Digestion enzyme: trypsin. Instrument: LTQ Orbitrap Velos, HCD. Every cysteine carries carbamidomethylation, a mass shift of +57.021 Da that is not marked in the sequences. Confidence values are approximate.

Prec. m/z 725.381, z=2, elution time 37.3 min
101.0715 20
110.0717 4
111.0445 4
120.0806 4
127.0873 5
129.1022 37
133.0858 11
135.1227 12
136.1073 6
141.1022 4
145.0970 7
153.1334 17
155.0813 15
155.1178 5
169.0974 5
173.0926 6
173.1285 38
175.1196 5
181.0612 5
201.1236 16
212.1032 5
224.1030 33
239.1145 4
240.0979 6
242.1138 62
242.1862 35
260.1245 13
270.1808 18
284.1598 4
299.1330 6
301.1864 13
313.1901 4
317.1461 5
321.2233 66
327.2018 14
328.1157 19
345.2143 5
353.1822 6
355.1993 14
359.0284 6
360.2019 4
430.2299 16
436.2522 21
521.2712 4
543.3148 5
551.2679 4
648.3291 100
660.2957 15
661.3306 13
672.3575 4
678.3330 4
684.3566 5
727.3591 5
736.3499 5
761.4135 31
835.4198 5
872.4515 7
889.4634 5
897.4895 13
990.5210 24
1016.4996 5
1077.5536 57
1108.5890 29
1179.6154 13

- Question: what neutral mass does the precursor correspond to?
  With 1.00728 as the proton mass, (m/z − 1.00728) × 2 = 1448.747 Da.

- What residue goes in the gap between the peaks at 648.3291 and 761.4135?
  The spacing comes out at 113.0844. That corresponds to leucine or isoleucine (L/I), residue mass 113.0841.

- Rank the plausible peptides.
  ATSISTQLPDDPAK[Label:13C(6)] (confidence 99%)

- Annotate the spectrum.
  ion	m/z
imm(Q)	101.0715
y1-18	135.1227
y1-17	136.1073
int(PA-28)	141.1022
a2	145.0970
y1	153.1334
b2-18	155.0813
int(PA)	169.0974
b2	173.0926
int(SI-28)	173.1285
int(SI)	201.1236
b3-18	242.1138
b3	260.1245
int(STQ-18)	299.1330
int(STQ)	317.1461
y3	321.2233
int(PDD)	328.1157
b4-18	355.1993
int(ISTQ)	430.2299
y4	436.2522
y6	648.3291
y7	761.4135
y8-17	872.4515
y9	990.5210
y10	1077.5536

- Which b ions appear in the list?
  b2 and b3.

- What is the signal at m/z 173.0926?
  Peak m/z 173.0926 -> b2: the first 2 residues (AT), charge 1+.

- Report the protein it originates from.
  Dynactin subunit 4 (Dctn4, Q8CBY8), residues 87 to 100.